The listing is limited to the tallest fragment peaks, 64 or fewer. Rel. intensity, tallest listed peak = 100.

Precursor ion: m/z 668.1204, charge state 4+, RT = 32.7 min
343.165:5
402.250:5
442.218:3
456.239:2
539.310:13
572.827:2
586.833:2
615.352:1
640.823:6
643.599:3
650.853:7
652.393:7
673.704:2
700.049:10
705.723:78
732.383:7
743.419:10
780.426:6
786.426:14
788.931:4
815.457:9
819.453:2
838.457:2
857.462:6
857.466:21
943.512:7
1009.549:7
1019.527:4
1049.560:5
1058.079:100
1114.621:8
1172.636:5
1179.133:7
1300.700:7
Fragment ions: 402.250 is y4 | 539.310 is y5 +H | 652.393 is y6 +I | 815.457 is y7 +Y | 943.512 is y8 +Q | 1058.079 is y18^2 | 705.723 is y18^3 | 1114.621 is y19^2 +I | 743.419 is y19^3 | 1179.133 is y20^2 +E | 786.426 is y20^3 | 819.453 is y21^3 +V | 838.457 is y22^3 +G | 857.466 is y23^3 +G | 1009.549 is b18^2 | 1049.560 is y18-17^2 | 343.165 is int GGVE
Interpretation: VGGVEIPANKRIEYSLQYIHGIGR
Est. probability: 90%
Runners-up: n/a
Chemical formula: C120H193N35O34
Mass error: +2.8 ppm
Matched intensity: 80%
Bonds covered: 11 of 23
Measured neutral mass: 2668.452 Da
Order not shown by the fragments: P7-L16, G21-R24

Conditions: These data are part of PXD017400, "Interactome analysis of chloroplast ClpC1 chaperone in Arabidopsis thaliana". Sample organism: Arabidopsis thaliana. Conditions of this sample: material: rosette leaf, StrepTactin affinity eluate. The proteins underwent trypsin digestion. Instrument of acquisition: Q Exactive.